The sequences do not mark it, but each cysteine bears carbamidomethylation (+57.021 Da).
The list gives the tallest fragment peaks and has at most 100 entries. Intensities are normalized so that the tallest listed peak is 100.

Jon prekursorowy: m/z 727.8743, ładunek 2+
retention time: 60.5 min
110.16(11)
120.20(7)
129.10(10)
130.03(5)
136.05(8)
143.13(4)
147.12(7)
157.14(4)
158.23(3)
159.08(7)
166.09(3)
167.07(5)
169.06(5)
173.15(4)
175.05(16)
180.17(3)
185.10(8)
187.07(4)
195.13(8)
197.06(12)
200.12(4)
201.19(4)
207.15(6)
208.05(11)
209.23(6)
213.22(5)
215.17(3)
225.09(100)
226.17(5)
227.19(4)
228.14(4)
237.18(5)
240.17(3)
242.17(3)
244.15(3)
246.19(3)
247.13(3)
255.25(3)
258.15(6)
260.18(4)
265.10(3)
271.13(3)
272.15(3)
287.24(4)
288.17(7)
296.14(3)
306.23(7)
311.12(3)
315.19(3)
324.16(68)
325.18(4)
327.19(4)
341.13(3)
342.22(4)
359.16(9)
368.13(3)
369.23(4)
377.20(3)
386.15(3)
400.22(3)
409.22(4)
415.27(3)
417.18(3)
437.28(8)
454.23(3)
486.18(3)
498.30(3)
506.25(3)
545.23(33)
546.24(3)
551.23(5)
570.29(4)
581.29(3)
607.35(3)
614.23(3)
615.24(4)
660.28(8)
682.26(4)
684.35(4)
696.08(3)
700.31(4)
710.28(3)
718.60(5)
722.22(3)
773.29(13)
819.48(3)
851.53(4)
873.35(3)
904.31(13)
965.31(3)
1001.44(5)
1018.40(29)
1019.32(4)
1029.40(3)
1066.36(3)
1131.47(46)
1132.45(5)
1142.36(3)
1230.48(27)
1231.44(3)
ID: SHVINMLDGEALR
Match confidence: near certain
Other candidates: none found
Modified residues: none
Formula: C61H103N19O20S
Monoisotopic mass: 1453.7347 Da
Error: -0.5 ppm
Share of listed intensity explained: 60%
Peak labels:
- immonium H, 110.16
- y1+, 175.05
- a2+, 197.06
- b2-NH3+, 208.05
- b2+, 225.09
- y2-NH3+, 271.13
- y2+, 288.17
- a3+, 296.14
- b3+, 324.16
- y3-H2O+, 341.13
- y3+, 359.16
- a4+, 409.22
- b4+, 437.28
- y5+, 545.23
- y5+ isotope, 546.24
- b5+, 551.23
- y6+, 660.28
- b6+, 682.26
- y7+, 773.29
- y8+, 904.31
- y9-NH3+, 1001.44
- y9+, 1018.40
- y9+ isotope, 1019.32
- y10+, 1131.47
- y10+ isotope, 1132.45
- y11+, 1230.48
- y11+ isotope, 1231.44

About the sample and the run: Taxonomy: Salmonella phage SPN3US. For digestion, trypsin was used. Data acquired on Orbitrap Fusion Lumos. Low-resolution MS/MS; allow 0.5 m/z on fragment masses.